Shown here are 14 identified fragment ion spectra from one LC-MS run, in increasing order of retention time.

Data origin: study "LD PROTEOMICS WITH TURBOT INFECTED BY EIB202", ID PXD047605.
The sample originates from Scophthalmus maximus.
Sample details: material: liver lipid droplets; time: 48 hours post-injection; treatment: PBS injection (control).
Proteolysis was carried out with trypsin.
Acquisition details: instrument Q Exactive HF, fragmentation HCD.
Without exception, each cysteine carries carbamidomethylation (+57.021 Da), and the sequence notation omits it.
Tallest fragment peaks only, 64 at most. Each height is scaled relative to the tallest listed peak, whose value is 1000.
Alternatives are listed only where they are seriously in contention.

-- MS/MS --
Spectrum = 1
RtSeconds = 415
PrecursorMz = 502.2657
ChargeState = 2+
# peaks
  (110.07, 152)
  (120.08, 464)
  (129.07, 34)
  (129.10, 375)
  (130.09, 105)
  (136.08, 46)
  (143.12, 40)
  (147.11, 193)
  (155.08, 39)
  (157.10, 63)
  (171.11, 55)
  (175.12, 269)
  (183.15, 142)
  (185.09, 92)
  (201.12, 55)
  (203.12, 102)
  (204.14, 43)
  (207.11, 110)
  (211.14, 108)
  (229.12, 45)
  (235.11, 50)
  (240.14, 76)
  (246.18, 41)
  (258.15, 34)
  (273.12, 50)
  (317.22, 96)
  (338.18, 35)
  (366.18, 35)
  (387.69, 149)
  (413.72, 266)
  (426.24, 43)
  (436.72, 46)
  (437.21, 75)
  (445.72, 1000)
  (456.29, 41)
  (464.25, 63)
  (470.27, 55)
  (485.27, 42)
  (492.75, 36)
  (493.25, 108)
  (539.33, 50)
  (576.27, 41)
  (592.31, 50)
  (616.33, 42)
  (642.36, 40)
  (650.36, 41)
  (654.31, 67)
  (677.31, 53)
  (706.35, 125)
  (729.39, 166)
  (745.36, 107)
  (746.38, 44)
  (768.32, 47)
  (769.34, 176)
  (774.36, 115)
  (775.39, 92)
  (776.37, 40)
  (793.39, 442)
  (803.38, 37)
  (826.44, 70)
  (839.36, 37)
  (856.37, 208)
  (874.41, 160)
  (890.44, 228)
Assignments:
mz,ion
147.11,y1
246.18,y2
464.25,y4
592.31,y5
706.35,y6
793.39,y7
890.44,y8
445.72,y8^2
211.14,b2
129.10,y1-18
130.09,y1-17
642.36,y6-64
729.39,y7-64
826.44,y8-64
413.72,y8-64^2
436.72,y8-18^2
437.21,y8-17^2
183.15,a2
470.27,precursor-64^2
Assignment: LPSNQAM(ox)VK
How sure: firm, 99%

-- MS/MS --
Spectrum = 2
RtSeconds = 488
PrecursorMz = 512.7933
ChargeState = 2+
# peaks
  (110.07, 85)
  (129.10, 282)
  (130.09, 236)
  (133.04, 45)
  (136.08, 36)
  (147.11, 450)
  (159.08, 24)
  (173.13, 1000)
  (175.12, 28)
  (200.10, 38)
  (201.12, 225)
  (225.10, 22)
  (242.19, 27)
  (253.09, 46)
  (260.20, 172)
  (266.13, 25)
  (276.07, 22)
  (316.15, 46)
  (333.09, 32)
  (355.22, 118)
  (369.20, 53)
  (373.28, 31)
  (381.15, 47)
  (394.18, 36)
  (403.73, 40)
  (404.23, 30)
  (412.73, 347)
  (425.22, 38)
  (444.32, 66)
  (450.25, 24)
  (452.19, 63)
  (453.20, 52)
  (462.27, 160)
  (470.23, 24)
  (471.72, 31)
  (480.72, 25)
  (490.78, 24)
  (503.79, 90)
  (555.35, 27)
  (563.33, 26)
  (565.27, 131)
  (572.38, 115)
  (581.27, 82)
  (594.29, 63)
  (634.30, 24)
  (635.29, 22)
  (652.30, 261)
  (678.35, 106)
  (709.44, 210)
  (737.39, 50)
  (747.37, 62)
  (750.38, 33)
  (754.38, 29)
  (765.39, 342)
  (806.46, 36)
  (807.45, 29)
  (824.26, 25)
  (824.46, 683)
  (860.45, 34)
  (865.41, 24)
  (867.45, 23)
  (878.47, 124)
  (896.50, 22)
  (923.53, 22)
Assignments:
mz,ion
147.11,y1
260.20,y2
373.28,y3
444.32,y4
572.38,y5
709.44,y6
355.22,y6^2
824.46,y7
412.73,y7^2
923.53,y8
462.27,y8^2
201.12,b2
316.15,b3
581.27,b5
652.30,b6
765.39,b7
878.47,b8
129.10,y1-18
130.09,y1-17
242.19,y2-18
555.35,y5-17
806.46,y7-18
403.73,y7-18^2
634.30,b6-18
747.37,b7-18
860.45,b8-18
173.13,a2
737.39,a7
503.79,precursor-18^2
200.10,internal QA
225.10,internal DH-28
253.09,internal DH
266.13,internal HQ
381.15,internal DHQ
450.25,internal HQAL
452.19,internal DHQA
110.07,H immonium
Assignment: TVDHQALLK
How sure: firm, 99%
Looks chimeric with: CDGVSISCK [z=2] - b2 276.07, b3 333.09, y3 394.18, y5 594.29, y7 750.38, y8 865.41

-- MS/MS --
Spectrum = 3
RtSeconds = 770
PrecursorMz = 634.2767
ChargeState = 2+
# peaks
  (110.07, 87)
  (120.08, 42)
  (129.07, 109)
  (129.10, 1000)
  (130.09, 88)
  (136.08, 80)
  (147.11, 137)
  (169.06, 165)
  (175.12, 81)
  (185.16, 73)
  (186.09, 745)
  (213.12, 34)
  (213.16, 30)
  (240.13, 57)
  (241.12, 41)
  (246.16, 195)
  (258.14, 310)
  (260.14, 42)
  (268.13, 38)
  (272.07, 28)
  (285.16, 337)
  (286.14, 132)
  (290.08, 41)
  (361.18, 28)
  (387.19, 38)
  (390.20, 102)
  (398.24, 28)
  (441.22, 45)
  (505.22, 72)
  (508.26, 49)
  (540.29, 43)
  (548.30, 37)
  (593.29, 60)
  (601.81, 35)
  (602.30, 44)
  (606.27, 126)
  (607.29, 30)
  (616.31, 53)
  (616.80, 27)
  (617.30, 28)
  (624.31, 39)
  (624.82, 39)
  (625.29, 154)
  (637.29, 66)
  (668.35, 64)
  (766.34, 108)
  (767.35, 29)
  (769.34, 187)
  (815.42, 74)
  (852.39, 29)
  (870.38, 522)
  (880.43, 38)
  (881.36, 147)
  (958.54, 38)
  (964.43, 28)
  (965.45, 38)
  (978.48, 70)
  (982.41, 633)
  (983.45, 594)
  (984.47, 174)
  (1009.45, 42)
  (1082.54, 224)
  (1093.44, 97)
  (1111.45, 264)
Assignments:
mz,ion
175.12,y1
441.22,y3
540.29,y4
668.35,y5
815.42,y6
978.48,y7
290.08,b2
1093.44,b8
272.07,b2-18
110.07,H immonium
120.08,F immonium
136.08,Y immonium
Assignment: ECYFQVHER
How sure: good, 90%

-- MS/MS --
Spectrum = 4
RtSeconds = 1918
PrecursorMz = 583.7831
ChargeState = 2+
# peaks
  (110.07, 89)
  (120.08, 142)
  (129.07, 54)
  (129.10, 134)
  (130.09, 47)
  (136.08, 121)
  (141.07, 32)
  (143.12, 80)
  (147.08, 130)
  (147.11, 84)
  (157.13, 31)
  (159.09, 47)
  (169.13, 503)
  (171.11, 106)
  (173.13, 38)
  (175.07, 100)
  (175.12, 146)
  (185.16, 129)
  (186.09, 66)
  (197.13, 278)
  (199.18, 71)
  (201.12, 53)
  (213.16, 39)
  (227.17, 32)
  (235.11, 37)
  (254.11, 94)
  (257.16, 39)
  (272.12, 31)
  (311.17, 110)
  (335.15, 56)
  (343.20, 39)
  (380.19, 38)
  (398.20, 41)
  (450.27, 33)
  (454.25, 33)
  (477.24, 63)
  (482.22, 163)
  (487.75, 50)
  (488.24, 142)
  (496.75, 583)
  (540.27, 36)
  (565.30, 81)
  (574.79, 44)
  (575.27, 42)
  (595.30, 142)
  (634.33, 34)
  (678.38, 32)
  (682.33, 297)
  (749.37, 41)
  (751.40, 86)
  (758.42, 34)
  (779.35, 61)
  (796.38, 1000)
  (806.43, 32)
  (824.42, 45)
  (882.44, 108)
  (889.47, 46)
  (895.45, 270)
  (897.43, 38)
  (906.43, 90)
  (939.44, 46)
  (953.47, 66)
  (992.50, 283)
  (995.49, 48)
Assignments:
mz,ion
175.12,y1
335.15,y2
482.22,y3
595.30,y4
682.33,y5
796.38,y6
895.45,y7
992.50,y8
496.75,y8^2
540.27,y9^2
175.07,b2
272.12,b3
779.35,y6-17
487.75,y8-18^2
488.24,y8-17^2
254.11,b3-18
147.08,a2
575.27,precursor-17^2
169.13,internal PV-28
173.13,internal SI-28
197.13,internal PV
201.12,internal SI
311.17,internal PVN
398.20,internal SPVN
120.08,F immonium
Assignment: SSPVNSIFCR
How sure: firm, 99%

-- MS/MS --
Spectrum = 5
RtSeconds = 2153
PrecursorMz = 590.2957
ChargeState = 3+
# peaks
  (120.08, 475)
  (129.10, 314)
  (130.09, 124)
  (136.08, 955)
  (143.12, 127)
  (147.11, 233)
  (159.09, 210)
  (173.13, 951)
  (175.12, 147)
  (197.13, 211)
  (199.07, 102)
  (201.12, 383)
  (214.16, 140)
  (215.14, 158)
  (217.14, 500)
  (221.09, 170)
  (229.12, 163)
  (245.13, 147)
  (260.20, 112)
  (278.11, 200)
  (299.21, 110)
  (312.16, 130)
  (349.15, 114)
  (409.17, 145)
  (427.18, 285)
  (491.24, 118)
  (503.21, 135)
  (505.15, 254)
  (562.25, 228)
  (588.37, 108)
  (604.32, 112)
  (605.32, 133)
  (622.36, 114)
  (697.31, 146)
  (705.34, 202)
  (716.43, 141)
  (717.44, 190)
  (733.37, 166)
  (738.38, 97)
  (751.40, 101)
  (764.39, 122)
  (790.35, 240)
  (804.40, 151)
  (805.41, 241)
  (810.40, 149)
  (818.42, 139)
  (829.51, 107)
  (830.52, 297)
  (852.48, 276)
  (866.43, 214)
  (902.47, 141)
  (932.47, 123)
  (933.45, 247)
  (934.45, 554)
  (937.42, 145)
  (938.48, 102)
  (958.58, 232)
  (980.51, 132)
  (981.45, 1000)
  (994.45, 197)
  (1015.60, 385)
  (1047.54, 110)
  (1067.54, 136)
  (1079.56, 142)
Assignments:
mz,ion
147.11,y1
705.34,y6
818.42,y7
932.47,y8
764.39,y13^2
129.10,y1-18
130.09,y1-17
312.16,b3-17
933.45,b8-18
934.45,b8-17
214.16,a2
120.08,F immonium
Assignment: QISM(ox)LTFNLDEEGKK
How sure: good, 90%
Looks chimeric with: YGGALQNLTLK [z=2] - b2 221.09, y2 260.20, b3 278.11, b4 349.15, y5 588.37, y6 716.43, y7 829.51

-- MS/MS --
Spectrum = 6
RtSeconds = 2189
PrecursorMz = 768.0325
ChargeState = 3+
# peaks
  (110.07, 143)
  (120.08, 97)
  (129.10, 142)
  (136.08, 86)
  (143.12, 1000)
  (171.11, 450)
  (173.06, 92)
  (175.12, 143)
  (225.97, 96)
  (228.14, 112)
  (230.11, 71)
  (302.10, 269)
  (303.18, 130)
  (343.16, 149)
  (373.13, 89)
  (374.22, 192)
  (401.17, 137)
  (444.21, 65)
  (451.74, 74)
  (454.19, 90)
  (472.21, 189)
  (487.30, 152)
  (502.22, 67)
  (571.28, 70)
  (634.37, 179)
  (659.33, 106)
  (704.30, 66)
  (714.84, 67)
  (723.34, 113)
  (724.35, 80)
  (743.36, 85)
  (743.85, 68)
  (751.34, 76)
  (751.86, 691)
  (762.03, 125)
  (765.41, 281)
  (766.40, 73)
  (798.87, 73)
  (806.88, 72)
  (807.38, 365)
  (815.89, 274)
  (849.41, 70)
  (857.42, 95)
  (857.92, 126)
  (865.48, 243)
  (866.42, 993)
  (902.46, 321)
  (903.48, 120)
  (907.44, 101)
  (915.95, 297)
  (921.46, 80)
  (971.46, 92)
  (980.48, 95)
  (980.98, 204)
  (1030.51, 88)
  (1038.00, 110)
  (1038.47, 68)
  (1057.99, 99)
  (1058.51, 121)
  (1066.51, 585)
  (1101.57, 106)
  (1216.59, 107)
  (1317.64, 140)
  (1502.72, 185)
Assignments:
mz,ion
175.12,y1
303.18,y2
374.22,y3
487.30,y4
634.37,y5
765.41,y6
902.46,y7
451.74,y7^2
1101.57,y9
1216.59,y10
1317.64,y11
659.33,y11^2
1502.72,y13
751.86,y13^2
815.89,y14^2
866.42,y15^2
915.95,y16^2
980.48,y17^2
1038.00,y18^2
1066.51,y19^2
171.11,b2
228.14,b3
343.16,b4
472.21,b5
571.28,b6
714.84,y12-17^2
743.36,y13-17^2
806.88,y14-18^2
807.38,y14-17^2
857.42,y15-18^2
857.92,y15-17^2
907.44,y16-17^2
971.46,y17-18^2
1057.99,y19-17^2
454.19,b5-18
143.12,a2
444.21,a5
762.03,precursor-18^3
173.06,internal GD
230.11,internal TQ
302.10,internal GDE
401.17,internal VGDE
110.07,H immonium
120.08,F immonium
980.98,y17^2 13C
Assignment: AVGDEVTQGQTDAQHMFLAQR
How sure: firm, 99%

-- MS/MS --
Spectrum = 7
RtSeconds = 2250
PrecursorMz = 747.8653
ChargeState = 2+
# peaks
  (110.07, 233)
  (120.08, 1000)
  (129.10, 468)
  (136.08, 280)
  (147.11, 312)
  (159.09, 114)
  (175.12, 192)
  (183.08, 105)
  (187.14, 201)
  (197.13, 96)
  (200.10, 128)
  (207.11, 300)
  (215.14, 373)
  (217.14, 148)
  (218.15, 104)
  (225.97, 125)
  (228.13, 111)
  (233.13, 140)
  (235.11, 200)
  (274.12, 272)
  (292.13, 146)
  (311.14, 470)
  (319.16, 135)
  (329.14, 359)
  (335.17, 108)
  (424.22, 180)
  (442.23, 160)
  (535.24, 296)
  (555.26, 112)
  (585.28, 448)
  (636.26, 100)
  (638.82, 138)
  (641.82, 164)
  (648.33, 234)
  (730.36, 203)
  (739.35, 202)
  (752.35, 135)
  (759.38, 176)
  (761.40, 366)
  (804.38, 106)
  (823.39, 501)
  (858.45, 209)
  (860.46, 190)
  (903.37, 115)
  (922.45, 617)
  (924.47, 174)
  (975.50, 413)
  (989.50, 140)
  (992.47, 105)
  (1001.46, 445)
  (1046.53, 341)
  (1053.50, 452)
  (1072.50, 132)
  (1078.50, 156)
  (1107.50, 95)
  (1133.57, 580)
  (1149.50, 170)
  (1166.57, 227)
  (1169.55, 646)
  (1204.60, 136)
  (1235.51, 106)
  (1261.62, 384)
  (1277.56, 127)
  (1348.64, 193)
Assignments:
mz,ion
147.11,y1
752.35,y6
823.39,y7
922.45,y8
1053.50,y9
1166.57,y10
329.14,b3
442.23,b4
129.10,y1-18
759.38,y7-64
858.45,y8-64
989.50,y9-64
638.82,y11-18^2
1348.64,y12-17
183.08,b2-18
311.14,b3-18
424.22,b4-18
555.26,b5-18
739.35,precursor-17^2
Assignment: EAQLMVAEM(ox)ELSK
How sure: firm, 99%

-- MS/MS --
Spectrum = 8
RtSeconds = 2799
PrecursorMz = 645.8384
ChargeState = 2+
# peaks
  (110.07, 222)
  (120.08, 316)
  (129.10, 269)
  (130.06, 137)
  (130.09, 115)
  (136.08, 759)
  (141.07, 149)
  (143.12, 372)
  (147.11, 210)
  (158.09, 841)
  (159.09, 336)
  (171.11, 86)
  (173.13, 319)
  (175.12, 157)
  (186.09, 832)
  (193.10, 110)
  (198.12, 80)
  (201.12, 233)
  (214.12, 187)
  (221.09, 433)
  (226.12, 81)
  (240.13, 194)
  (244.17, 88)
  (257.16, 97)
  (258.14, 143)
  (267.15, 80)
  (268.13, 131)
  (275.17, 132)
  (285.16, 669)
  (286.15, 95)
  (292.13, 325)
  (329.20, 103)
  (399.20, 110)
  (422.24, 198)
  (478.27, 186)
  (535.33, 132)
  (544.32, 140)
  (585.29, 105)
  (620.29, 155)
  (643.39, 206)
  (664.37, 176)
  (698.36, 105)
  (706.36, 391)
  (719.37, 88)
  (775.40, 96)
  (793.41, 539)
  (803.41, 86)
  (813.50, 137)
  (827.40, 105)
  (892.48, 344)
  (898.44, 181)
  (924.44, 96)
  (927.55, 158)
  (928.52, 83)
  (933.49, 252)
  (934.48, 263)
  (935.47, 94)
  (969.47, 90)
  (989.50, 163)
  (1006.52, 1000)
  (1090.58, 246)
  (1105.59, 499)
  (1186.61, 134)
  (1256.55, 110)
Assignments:
mz,ion
147.11,y1
275.17,y2
422.24,y3
535.33,y4
664.37,y5
793.41,y6
892.48,y7
1006.52,y8
1105.59,y9
186.09,b2
285.16,b3
399.20,b4
129.10,y1-18
130.09,y1-17
258.14,y2-17
775.40,y6-18
989.50,y8-17
267.15,b3-18
268.13,b3-17
158.09,a2
257.16,a3
143.12,internal AV-28
171.11,internal AV
214.12,internal VN
120.08,F immonium
Assignment: NAVNVEELFQK
How sure: firm, 99%

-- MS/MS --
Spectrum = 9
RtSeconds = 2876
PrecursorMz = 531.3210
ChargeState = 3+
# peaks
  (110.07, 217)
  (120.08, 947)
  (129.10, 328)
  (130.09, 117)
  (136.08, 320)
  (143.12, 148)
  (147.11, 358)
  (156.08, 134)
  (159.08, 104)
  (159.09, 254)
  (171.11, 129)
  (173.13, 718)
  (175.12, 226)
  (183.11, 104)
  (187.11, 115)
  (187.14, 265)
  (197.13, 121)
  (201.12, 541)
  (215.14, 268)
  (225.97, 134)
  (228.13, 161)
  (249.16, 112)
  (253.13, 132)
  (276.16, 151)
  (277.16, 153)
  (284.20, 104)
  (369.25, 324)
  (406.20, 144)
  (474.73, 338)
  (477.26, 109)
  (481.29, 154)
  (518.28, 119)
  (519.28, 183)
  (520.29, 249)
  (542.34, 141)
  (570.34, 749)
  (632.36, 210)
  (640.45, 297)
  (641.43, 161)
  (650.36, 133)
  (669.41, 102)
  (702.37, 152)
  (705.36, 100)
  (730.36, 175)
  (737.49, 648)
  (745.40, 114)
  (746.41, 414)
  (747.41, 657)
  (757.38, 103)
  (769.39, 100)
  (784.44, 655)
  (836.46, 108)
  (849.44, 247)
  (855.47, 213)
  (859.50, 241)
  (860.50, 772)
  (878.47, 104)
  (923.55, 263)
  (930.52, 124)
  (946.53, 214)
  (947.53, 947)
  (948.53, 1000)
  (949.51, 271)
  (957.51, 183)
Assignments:
mz,ion
147.11,y1
187.14,y3^2
737.49,y7
369.25,y7^2
923.55,y9
570.34,b6
669.41,b7
784.44,b8
855.47,b9
129.10,y1-18
130.09,y1-17
481.29,b5-18
277.16,b6-17^2
284.20,internal VAL
Assignment: RGVVSAVDAPPVALLK
How sure: good, 90%

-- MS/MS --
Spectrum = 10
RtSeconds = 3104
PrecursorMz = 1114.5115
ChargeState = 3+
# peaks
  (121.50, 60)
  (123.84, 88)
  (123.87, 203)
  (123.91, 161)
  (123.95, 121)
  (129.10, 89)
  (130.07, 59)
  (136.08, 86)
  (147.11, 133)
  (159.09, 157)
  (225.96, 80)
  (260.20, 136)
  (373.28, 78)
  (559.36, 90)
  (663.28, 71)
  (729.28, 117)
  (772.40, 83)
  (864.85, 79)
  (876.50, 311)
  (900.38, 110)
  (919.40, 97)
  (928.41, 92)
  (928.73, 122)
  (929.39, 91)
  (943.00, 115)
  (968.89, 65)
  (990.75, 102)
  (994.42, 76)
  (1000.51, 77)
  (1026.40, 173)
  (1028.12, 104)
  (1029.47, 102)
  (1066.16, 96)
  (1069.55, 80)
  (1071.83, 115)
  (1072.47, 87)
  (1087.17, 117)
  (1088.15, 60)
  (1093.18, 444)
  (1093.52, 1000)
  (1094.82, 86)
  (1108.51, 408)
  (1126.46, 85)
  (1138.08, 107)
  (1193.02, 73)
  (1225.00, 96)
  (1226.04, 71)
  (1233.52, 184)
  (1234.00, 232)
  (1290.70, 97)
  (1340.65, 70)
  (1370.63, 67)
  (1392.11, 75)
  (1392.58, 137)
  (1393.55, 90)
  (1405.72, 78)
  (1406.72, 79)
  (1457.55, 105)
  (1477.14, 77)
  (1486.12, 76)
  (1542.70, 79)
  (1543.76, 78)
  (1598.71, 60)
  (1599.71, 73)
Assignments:
mz,ion
147.11,y1
260.20,y2
373.28,y3
559.36,y4
876.50,y7
1290.70,y11
1405.72,y12
943.00,y17^2
1000.51,y18^2
663.28,b5
1457.55,b11
729.28,b11^2
864.85,b14^2
900.38,b15^2
968.89,b16^2
1026.40,b17^2
1126.46,b19^2
1233.52,b21^2
1392.11,b24^2
129.10,y1-18
1225.00,b21-17^2
1093.18,precursor-64^3
1108.51,precursor-18^3
136.08,Y immonium
159.09,W immonium
1093.52,precursor-64^3 13C
1406.72,y12 13C
Assignment: EFRDDEM(ox)EHHDTGLAHDAETLPGYWLLK
How sure: good, 90%

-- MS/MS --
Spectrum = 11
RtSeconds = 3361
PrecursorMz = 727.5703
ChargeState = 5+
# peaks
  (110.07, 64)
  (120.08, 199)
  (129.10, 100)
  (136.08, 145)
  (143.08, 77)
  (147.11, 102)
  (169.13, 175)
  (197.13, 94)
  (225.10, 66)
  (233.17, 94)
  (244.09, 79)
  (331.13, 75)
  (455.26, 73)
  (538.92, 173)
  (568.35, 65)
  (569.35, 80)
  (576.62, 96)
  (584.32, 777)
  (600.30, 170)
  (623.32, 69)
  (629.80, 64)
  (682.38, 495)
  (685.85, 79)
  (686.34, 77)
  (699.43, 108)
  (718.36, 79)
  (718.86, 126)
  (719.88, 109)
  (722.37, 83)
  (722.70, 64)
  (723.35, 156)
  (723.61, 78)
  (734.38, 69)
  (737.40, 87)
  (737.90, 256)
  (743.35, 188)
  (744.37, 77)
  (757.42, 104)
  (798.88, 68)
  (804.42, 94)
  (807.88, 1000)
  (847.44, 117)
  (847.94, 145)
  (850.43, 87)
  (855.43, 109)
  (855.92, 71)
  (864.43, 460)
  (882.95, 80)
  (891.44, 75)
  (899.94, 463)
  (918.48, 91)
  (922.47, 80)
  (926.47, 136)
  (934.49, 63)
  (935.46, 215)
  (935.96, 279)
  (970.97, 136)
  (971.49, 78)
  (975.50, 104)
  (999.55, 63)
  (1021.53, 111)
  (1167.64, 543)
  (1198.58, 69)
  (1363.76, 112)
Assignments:
mz,ion
147.11,y1
757.42,y7
999.55,y9
1167.64,y11
584.32,y11^2
1363.76,y13
682.38,y13^2
455.26,y13^3
847.44,y16^2
882.95,y17^2
918.48,y18^2
225.10,b2
685.85,b12^2
743.35,b13^2
807.88,b14^2
538.92,b14^3
864.43,b15^2
576.62,b15^3
899.94,b16^2
600.30,b16^3
935.46,b17^2
970.97,b18^2
855.43,b24^3
129.10,y1-18
737.40,y14-18^2
737.90,y14-17^2
798.88,b14-18^2
855.92,b15-17^2
891.44,b16-17^2
926.47,b17-18^2
143.08,internal AA
169.13,internal PV-28
197.13,internal PV
244.09,internal DQ
331.13,internal SDQ
110.07,H immonium
847.94,y16^2 13C
935.96,b17^2 13C
Assignment: SHSEHTQVHTLLDEIAAASDQPVPAELHATTSLK
How sure: good, 90%

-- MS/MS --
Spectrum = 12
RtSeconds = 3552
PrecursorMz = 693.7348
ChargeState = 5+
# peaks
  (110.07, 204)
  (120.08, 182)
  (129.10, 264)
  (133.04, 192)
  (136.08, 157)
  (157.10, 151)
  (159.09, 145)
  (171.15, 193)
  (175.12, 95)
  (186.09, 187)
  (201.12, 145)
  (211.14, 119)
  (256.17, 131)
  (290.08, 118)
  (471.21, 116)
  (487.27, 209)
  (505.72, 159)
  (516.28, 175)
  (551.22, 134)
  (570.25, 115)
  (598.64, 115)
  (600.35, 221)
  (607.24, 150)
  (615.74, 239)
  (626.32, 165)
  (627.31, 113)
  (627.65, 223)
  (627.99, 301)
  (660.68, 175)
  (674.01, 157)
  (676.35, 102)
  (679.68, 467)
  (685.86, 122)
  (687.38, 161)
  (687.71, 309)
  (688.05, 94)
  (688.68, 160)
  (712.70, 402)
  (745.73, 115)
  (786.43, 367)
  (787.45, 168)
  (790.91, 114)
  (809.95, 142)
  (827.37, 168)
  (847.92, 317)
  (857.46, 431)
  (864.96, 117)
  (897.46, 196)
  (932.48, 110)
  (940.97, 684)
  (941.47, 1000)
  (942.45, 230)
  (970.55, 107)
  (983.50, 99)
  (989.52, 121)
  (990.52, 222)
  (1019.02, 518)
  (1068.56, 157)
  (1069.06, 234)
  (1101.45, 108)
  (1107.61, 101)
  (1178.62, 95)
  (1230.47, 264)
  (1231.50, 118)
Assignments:
mz,ion
175.12,y1
487.27,y4
600.35,y5
786.43,y6
857.46,y7
970.55,y8
1107.61,y9
847.92,y14^2
897.46,y15^2
598.64,y15^3
940.97,y16^2
627.65,y16^3
990.52,y17^2
660.68,y17^3
1019.02,y18^2
679.68,y18^3
1068.56,y19^2
712.70,y19^3
745.73,y20^3
186.09,b2
827.37,b7
471.21,b8^2
1101.45,b9
551.22,b9^2
1230.47,b10
615.74,b10^2
932.48,y16-17^2
607.24,b10-17^2
129.10,internal VG-28
157.10,internal VG
256.17,internal VVG
290.08,internal CE
110.07,H immonium
120.08,F immonium
133.04,C(cam) immonium
159.09,W immonium
627.99,y16^3 13C
1069.06,y19^2 13C
Assignment: ANEFHDINCEVVGVSVDSHFTHLAWINTPR
How sure: firm, 99%

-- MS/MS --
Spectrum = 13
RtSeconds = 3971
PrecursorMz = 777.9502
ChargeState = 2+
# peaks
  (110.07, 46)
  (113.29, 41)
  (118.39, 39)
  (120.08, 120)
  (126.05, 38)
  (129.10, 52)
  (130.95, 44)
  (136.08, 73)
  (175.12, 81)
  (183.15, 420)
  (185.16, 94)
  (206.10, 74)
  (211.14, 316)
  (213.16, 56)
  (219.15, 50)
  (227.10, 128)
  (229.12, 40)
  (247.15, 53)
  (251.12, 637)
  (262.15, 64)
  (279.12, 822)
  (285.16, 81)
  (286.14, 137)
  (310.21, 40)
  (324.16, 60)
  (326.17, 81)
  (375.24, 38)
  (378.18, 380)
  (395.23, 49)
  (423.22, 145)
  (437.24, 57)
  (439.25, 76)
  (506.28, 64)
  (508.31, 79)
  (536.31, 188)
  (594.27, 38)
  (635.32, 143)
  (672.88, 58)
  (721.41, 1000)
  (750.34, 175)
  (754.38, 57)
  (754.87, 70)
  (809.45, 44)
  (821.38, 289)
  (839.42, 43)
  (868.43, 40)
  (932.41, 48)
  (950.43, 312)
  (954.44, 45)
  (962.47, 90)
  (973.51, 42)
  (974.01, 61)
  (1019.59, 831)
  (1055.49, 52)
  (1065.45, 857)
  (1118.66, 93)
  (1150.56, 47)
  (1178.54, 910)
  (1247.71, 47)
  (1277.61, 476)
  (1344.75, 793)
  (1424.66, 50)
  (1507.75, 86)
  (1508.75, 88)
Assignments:
mz,ion
175.12,y1
262.15,y2
809.45,y7
1019.59,y9
1118.66,y10
1247.71,y11
1344.75,y12
672.88,y12^2
721.41,y13^2
211.14,b2
437.24,b4
536.31,b5
183.15,a2
508.31,a5
310.21,internal VPI
324.16,internal PPE
326.17,internal PEV
423.22,internal PPEV
439.25,internal EVPI
136.08,Y immonium
Assignment: LPPEVPITIIYGSR
How sure: firm, 99%
Looks chimeric with: MFVLDEADEMLSR [z=2] - b2 279.12, y3 375.24, b3 378.18, y4 506.28, y5 635.32, y6 750.34, y7 821.38, y8 950.43, y9 1065.45, y10 1178.54, y11 1277.61

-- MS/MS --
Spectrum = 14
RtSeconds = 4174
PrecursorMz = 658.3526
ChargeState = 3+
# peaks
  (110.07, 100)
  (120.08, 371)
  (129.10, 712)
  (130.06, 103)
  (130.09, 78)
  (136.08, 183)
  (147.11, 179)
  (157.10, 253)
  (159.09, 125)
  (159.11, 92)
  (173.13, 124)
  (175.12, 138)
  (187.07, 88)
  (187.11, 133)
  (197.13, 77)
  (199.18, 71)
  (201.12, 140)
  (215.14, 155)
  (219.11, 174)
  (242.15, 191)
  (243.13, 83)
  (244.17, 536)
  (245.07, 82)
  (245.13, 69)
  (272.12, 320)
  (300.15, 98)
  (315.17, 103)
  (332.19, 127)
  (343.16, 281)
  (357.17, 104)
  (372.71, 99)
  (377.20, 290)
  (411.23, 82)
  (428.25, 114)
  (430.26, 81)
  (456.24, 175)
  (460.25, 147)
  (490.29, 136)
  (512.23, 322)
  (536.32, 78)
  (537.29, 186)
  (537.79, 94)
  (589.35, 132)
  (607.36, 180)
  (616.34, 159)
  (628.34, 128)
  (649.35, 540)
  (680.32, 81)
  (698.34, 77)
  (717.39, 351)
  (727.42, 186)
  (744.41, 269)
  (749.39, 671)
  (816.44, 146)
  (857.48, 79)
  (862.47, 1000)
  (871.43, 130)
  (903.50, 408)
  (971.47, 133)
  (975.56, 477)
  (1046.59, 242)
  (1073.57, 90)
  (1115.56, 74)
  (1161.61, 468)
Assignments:
mz,ion
147.11,y1
244.17,y2
430.26,y4
616.34,y5
717.39,y6
816.44,y7
903.50,y8
219.11,b2
332.19,b3
460.25,b4
628.34,b6
727.42,b7
971.47,b9
129.10,y1-18
130.09,y1-17
300.15,internal AVE
512.23,internal PAVED
120.08,F immonium
159.09,W immonium
Assignment: FALQPAVEDVSVTWSVPK
How sure: firm, 99%